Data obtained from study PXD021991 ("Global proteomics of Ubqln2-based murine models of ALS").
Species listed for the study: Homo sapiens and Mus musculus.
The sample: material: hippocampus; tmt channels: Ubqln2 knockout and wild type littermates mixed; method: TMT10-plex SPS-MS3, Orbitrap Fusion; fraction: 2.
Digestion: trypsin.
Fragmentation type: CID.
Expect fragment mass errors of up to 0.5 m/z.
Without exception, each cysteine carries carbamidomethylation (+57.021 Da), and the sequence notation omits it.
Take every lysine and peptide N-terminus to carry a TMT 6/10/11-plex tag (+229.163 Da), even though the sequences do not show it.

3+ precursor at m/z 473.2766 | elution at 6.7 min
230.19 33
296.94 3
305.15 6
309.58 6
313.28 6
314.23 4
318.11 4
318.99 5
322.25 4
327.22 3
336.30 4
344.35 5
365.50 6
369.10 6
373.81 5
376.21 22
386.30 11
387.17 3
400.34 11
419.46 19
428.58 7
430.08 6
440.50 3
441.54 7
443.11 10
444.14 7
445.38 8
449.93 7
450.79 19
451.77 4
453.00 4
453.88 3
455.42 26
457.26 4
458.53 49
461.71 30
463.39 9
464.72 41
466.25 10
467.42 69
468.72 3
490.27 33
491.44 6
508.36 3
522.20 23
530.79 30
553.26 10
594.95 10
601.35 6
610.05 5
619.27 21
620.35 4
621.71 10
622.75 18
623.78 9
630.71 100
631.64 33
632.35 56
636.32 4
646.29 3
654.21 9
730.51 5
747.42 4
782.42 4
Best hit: RPSTQENK - high
Modified residues: only the fixed ones; Elemental formula: C54[13C]8H106N16[15N]2O19; Precursor error: -0.8 ppm; Matched intensity: 31%; Cleavages seen: 5 of 7; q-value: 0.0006; Neutral mass: 1416.808 Da; Stretches of unproven order: P2-T4
Interpreted peaks: 376.21 y1; 386.30 b1; 387.17 b1 13C; 400.34 b5^2+; 464.72 b6^2+; 466.25 b2-NH3; 467.42 precursor-H2O^3+; 490.27 y2; 491.44 y2 13C; 522.20 b7^2+; 553.26 b3-NH3; 601.35 y3-H2O; 619.27 y3; 620.35 y3 13C; 747.42 y4